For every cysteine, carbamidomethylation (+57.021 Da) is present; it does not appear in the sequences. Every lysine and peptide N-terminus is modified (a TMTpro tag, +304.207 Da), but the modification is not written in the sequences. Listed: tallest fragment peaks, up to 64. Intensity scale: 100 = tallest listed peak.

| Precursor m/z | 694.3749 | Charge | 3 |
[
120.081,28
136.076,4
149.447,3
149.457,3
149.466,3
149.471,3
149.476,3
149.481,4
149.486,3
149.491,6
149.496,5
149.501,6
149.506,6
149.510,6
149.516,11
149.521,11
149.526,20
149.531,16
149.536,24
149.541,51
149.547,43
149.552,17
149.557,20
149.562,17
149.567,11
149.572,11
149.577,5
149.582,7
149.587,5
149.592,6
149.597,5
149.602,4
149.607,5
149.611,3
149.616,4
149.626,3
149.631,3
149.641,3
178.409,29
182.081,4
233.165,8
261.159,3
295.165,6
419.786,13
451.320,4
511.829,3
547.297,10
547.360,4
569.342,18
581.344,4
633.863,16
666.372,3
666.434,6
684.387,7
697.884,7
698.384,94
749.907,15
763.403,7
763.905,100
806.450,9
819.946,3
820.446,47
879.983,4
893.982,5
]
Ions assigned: {"y1 +Y": 182.08, "y2 +I": 295.17, "b2++ +TK": 419.79, "b4++ +PS": 511.83, "b5++ +D": 569.34, "b6++ +E": 633.86, "b7++ +E": 698.38, "b8++ +M": 763.91, "b9++ +L": 820.45, "b10++ +F": 893.98, "LF-CO internal": 233.17, "LF internal": 261.16, "imm. F": 120.08, "imm. Y": 136.08}
Call: TKPSDEEMLFIY
ID confidence: firm
Elemental formula: C83[13C]14H151N15[15N]4O28S | Calculated mass: 2080.1048 Da | Mass error: -0.9 ppm | Matched intensity: 43% | Bonds covered: 9 of 11 | Source protein: Acyl-CoA-binding protein (DBI, P07108) | Protein's organism: Homo sapiens | Residues whose order the peaks leave open: T1-K2, P3-S4

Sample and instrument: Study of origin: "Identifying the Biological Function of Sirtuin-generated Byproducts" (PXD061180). The sample comes from Homo sapiens. Conditions of this sample: strain: HCT116; material: cell lysate; extract: soluble fraction after 48-58 °C heat gradient; multiplexed treatments: water control, O-acetyl-ADP-ribose, ADP-ribose, nicotinamide, NAD, AMP (1 mM each). Proteolysis: trypsin. The instrument in this experiment was Orbitrap Fusion Lumos; ions were fragmented by HCD.